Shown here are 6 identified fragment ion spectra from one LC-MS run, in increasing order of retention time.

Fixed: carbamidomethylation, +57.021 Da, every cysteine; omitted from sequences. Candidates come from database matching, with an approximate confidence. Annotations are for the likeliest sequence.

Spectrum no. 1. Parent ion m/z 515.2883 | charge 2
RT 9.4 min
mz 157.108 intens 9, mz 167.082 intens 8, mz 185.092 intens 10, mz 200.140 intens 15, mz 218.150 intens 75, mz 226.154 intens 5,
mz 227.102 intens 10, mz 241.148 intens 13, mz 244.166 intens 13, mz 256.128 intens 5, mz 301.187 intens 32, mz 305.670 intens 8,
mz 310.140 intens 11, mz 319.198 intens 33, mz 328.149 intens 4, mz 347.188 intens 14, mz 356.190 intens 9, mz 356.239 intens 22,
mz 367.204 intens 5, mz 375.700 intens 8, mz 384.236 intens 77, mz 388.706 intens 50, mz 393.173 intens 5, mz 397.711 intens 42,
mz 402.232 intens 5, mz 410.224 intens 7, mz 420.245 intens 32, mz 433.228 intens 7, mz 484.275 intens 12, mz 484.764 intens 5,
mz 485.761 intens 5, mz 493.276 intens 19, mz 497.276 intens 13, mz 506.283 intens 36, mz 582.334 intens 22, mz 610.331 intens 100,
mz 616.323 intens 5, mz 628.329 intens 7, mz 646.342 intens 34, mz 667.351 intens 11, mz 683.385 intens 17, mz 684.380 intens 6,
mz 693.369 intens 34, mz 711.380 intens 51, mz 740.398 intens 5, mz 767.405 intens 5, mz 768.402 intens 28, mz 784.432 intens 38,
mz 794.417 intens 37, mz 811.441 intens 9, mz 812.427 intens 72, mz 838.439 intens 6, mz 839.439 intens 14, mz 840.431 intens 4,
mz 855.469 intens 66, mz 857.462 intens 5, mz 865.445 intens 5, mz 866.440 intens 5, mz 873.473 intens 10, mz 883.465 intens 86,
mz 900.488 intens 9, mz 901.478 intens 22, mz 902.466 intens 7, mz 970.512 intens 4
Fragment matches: y2+ +AK at 218.150, y3+ +T at 319.198, y4+ +T at 420.245, y6+ +PE at 646.342, y9+ +GAV at 873.473, b4+ at 384.236, b5++ +P at 241.148, b6+ +E at 610.331, b6++ at 305.670, b7+ +T at 711.380, b7++ at 356.190, b8+ +T at 812.427, b9+ +A at 883.465, y2-H2O+ at 200.140, y3-H2O+ at 301.187, y4-H2O+ at 402.232, y6-H2O+ at 628.329, b7-H2O+ at 693.369, b7-H2O++ at 347.188, b8-H2O+ at 794.417, b8-H2O++ at 397.711, b9-NH3+ at 866.440, b9-H2O++ at 433.228, a4+ at 356.239, a6+ at 582.334, a7+ at 683.385, a8+ at 784.432, a9+ at 855.469, p-H2O++ at 506.283, internal-PE at 227.102, internal-PET-H2O at 310.140, internal-PET at 328.149
Top candidate: RGAVPETTAK
Reliability: 99%
Next best: none
Calculated mass: 1028.5615 Da | Share of listed intensity explained: 76%

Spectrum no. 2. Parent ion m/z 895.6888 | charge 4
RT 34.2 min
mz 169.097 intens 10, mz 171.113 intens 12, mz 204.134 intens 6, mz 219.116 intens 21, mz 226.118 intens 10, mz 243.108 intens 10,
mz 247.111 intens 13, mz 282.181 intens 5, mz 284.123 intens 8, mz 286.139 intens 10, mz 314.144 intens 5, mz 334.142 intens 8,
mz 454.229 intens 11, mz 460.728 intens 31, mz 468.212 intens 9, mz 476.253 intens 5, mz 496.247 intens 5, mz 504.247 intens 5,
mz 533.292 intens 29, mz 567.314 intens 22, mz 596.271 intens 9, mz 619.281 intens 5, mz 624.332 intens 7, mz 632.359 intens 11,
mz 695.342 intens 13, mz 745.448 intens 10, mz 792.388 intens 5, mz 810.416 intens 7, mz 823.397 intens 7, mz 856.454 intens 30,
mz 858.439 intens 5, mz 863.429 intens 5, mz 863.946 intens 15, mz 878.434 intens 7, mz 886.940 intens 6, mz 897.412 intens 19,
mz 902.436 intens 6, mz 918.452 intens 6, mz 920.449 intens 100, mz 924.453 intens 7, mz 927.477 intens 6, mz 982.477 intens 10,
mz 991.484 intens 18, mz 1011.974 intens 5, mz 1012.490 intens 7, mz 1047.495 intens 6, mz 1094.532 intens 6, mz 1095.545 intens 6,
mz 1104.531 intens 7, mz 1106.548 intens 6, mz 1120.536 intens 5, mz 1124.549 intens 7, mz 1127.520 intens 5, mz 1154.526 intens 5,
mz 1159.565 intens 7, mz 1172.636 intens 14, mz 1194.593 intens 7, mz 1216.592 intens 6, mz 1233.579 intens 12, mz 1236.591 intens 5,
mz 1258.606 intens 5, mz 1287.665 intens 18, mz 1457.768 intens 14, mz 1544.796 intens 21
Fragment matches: y4+ at 468.212, y5+ +Q at 596.271, y6+ +V at 695.342, y7+ +Q at 823.397, y8+ +P at 920.449, y8++ at 460.728, y9+ +A at 991.484, y9++ at 496.247, y11+ +NQ at 1233.579, b2+ +GL at 171.113, b3+ +D at 286.139, b5+ +PA at 454.229, b6+ +L at 567.314, b7+ +G at 624.332, b8+ +W at 810.416, b9+ +N at 924.453, b21++ at 1124.549, y8-CH4SO+ at 856.454, y8-H2O+ at 902.436, internal-PA at 169.097, internal-PQ at 226.118, internal-NQ at 243.108, internal-PAL at 282.181, internal-DPA at 284.123, internal-NQA at 314.144
Top candidate: GLDPALGWNGIVAQQHYGNQQVNQAPQVQSM(ox)SK
Reliability: 99%
Next best: none
Calculated mass: 3578.7325 Da | Share of listed intensity explained: 51%

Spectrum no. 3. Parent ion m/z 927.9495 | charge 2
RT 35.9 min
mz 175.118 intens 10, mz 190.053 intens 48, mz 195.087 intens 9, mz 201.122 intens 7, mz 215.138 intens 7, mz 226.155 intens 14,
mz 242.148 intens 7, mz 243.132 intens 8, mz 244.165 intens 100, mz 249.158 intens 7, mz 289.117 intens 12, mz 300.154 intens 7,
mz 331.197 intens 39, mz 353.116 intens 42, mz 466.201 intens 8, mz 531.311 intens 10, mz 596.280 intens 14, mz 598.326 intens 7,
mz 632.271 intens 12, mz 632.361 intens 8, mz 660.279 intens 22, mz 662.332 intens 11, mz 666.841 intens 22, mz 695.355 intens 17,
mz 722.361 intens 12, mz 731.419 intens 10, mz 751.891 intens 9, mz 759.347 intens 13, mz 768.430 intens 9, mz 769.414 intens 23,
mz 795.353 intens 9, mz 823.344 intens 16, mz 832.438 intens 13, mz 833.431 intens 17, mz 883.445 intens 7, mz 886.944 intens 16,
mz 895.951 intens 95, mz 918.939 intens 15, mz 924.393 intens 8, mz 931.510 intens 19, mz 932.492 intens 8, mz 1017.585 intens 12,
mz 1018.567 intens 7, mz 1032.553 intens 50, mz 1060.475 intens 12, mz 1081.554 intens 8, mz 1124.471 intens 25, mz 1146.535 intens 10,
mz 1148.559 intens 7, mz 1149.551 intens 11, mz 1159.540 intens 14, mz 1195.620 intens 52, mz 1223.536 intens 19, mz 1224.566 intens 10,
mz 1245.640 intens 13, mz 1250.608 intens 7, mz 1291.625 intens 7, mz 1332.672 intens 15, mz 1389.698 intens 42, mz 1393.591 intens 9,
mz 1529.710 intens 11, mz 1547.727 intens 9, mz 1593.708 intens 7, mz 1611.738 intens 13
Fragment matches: y2+ +PK at 244.165, y3+ +S at 331.197, y5+ +SL at 531.311, y6+ +T at 632.361, y9+ +AEV at 931.510, y10+ +T at 1032.553, y11+ +Y at 1195.620, y12+ +H at 1332.672, y12++ at 666.841, y13+ +G at 1389.698, y13++ at 695.355, y14++ +L at 751.891, y15++ +Y at 833.431, b1+ +(ac)-M(ox) at 190.053, b2+ +Y at 353.116, b3+ +L at 466.201, b5+ +GH at 660.279, b6+ +Y at 823.344, b7+ +T at 924.393, b9+ +AE at 1124.471, b10+ +V at 1223.536, b14+ at 1611.738, y2-H2O+ at 226.155, b2-CH4SO+ at 289.117, b5-CH4SO+ at 596.280, b6-CH4SO+ at 759.347, b9-CH4SO+ at 1060.475, b10-CH4SO+ at 1159.540, b12-H2O+ at 1393.591, b14-CH4SO+ at 1547.727, b14-H2O+ at 1593.708, a6+ at 795.353, p-CH4SO++ at 895.951, p-H2O++ at 918.939, internal-GH at 195.087, internal-VT at 201.122, internal-AEV at 300.154
Top candidate: (ac)-M(ox)YLGHYTAEVTSLSPK
Reliability: 99%
Next best: none
Calculated mass: 1853.8870 Da | Share of listed intensity explained: 76% | Protein: Binding partner of ACD11 1 isoform X1 (LOC107759357, A0AC58SZU2)

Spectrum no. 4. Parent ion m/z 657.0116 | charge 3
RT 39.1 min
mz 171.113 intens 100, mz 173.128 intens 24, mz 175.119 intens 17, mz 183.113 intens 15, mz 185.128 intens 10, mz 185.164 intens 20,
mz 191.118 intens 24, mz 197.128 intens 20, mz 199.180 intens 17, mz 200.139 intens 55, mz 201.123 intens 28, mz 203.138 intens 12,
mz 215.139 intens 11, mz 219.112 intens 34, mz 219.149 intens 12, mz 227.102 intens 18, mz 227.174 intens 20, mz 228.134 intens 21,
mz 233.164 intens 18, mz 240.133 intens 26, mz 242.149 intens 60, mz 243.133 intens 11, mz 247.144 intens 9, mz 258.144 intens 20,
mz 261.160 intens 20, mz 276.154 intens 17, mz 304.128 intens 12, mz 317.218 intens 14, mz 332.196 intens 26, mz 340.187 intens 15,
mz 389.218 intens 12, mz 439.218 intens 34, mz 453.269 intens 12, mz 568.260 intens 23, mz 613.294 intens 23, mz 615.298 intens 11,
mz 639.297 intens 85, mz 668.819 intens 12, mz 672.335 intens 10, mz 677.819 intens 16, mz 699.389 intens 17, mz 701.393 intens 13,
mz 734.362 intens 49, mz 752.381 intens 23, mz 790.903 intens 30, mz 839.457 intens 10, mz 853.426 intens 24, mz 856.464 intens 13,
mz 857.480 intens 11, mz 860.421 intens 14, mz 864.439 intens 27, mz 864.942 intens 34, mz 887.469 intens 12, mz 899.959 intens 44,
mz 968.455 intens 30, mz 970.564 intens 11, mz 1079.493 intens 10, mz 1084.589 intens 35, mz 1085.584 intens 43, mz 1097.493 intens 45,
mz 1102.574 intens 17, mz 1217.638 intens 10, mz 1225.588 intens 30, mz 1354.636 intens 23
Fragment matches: y2+ +EK at 276.154, y3+ +Y at 439.218, y4+ +E at 568.260, y5+ +A at 639.297, y6+ +I at 752.381, y7+ +T at 853.426, y8+ +D at 968.455, y9+ +E at 1097.493, y10+ +K at 1225.588, y10++ at 613.294, y11+ +E at 1354.636, y11++ at 677.819, y12++ +L at 734.362, y13++ +L at 790.903, y14++ +F at 864.439, y15++ +A at 899.959, b2+ +GL at 171.113, b3+ +A at 242.149, b4+ +F at 389.218, b11+ at 1217.638, y2-H2O+ at 258.144, y9-H2O+ at 1079.493, y11-H2O++ at 668.819, internal-LA at 185.128, internal-AF-CO at 191.118, internal-TI-H2O at 197.128, internal-LL-CO at 199.180, internal-TI at 215.139, internal-AF at 219.112, internal-LL at 227.174, internal-FL-CO at 233.164, internal-LE at 243.133, internal-FL at 261.160, internal-LAF at 332.196, y14++ isotope at 864.942
Top candidate: GLAFLLEKEDTIAEYEK
Reliability: 99%
Next best: none
Calculated mass: 1968.0092 Da | Share of listed intensity explained: 65% | Protein: E3 ubiquitin-protein ligase UBR7 (LOC104217874, A0A1U7VX30)

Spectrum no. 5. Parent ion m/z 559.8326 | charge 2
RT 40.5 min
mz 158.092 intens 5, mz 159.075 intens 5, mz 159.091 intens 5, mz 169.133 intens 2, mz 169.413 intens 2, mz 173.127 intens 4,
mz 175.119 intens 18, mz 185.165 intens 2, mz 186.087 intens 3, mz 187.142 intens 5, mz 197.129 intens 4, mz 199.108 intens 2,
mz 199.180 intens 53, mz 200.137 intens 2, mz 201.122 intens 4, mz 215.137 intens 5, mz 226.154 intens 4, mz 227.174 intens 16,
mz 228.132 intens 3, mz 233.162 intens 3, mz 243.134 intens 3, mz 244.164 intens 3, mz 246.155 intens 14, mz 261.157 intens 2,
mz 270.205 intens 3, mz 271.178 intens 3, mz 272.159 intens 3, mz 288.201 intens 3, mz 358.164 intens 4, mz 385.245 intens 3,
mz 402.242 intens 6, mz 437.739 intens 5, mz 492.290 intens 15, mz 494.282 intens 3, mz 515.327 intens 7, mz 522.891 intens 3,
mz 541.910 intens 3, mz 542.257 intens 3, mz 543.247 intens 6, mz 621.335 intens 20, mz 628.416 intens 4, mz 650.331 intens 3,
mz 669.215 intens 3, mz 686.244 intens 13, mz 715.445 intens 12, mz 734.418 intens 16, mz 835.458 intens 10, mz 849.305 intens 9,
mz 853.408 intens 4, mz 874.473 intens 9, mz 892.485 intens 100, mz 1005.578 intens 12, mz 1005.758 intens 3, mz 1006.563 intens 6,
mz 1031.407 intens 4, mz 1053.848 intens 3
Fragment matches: y1+ +R at 175.119, y2+ +L at 288.201, y4+ +GF at 492.290, y5+ +E at 621.335, y6+ +L at 734.418, y7+ +T at 835.458, y8+ +G at 892.485, y9+ +L at 1005.578, b2+ +LL at 227.174, b4+ +GT at 385.245, y1-NH3+ at 158.092, y2-NH3+ at 271.178, y8-H2O+ at 874.473, y8-H2O++ at 437.739, y9-H2O++ at 494.282, a2+ at 199.180, internal-GT at 159.075, internal-TL-CO at 187.142, internal-TL-H2O at 197.129, internal-TL at 215.137, internal-FL-CO at 233.162, internal-LE at 243.134, internal-FL at 261.157, internal-LGT at 272.159
Top candidate: LLGTLEGFLR
Reliability: 99%
Next best: none
Calculated mass: 1117.6495 Da | Share of listed intensity explained: 68%

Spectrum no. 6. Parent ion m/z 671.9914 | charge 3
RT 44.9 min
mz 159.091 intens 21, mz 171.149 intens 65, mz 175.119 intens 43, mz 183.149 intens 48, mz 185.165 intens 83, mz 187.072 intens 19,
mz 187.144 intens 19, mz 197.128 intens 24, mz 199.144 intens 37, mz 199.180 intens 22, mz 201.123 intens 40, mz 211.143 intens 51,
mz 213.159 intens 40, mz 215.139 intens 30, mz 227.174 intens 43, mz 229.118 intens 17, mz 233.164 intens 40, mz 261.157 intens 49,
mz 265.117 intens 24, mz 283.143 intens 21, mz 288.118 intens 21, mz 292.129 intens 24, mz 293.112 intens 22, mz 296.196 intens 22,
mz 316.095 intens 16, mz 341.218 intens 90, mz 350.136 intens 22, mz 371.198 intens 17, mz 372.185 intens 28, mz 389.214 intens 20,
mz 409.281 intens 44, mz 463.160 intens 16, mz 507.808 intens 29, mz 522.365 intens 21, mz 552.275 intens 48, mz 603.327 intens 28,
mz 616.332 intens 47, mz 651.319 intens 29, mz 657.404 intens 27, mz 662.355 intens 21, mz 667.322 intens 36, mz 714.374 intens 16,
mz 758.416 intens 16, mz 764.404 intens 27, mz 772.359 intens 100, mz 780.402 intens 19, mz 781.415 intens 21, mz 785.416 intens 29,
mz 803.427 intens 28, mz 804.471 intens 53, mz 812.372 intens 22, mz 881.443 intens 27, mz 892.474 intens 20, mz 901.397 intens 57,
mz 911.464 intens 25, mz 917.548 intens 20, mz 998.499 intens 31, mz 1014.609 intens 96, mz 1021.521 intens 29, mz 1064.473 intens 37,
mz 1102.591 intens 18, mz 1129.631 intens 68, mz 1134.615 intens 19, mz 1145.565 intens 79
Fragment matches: y3+ +QNK at 389.214, y4+ +Y at 552.275, y6+ +GY at 772.359, y7+ +E at 901.397, y8+ +Y at 1064.473, b2+ +LF at 261.157, b8+ at 803.427, y3-NH3+ at 372.185, b7-H2O+ at 714.374, b8-H2O+ at 785.416, a2+ at 233.164, internal-TEG at 288.118, internal-YEG at 350.136
Top candidate: LFTEGIAAFYEGYYQNK
Reliability: 90%
Next best: none
Calculated mass: 2012.9520 Da | Share of listed intensity explained: 22%

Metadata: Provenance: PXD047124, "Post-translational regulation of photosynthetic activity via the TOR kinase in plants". Species: Nicotiana benthamiana. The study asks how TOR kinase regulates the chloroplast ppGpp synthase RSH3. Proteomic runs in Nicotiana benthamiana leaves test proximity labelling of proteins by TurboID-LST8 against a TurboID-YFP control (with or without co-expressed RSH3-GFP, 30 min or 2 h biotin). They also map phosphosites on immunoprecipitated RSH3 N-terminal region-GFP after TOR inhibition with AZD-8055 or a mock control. Agroinfiltrated leaves; biotin-labelled proteins enriched on streptavidin beads, or GFP-fusions immunoprecipitated with anti-GFP nanobody beads; on-bead or S-trap trypsin digestion; C18 nanoLC, Q Exactive Plus positive mode, top-10 DDA. The digest was prepared with trypsin. Which fragmentation method? HCD.